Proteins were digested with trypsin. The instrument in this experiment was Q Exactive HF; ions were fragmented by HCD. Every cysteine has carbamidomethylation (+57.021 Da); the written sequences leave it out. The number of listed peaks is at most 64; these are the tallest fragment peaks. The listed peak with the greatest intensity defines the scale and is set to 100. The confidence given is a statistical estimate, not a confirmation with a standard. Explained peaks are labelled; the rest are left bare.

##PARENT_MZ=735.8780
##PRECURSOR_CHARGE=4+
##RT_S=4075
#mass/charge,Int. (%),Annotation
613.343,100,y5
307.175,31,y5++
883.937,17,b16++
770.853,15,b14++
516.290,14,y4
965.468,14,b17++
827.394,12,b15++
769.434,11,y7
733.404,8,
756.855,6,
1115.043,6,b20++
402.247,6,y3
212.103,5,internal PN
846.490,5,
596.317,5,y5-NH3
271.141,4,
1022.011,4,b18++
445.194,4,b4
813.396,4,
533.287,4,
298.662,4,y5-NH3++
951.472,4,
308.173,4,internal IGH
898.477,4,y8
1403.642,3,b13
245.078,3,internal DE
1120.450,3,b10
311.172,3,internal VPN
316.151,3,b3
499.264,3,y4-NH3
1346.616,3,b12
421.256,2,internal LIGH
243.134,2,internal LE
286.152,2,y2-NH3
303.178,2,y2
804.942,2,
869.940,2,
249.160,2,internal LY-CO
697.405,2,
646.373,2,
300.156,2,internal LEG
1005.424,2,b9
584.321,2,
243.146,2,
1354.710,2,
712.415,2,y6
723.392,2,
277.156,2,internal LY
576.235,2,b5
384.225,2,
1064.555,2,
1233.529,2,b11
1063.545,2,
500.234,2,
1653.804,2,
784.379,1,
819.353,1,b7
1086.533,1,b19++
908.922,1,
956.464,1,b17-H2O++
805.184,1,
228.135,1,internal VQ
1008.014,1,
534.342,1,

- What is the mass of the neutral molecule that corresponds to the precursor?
  2939.483 Da [(m/z − 1.00728) × 4].

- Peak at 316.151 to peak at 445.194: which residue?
  A gap of 129.043 fits glutamate (E), residue mass 129.043.

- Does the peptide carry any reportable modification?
  Modifications to report: none.

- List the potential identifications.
  SIDEMKDADDLIGHILYLEGVPNVQR (confident, 99%)

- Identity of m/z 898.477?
  The identity of the m/z 898.477 peak is y8: the last 8 residues (EGVPNVQR), charge 1+.

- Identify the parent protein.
  Bacterioferritin (bfr, A0A0S4KQW1), residues 48 to 73.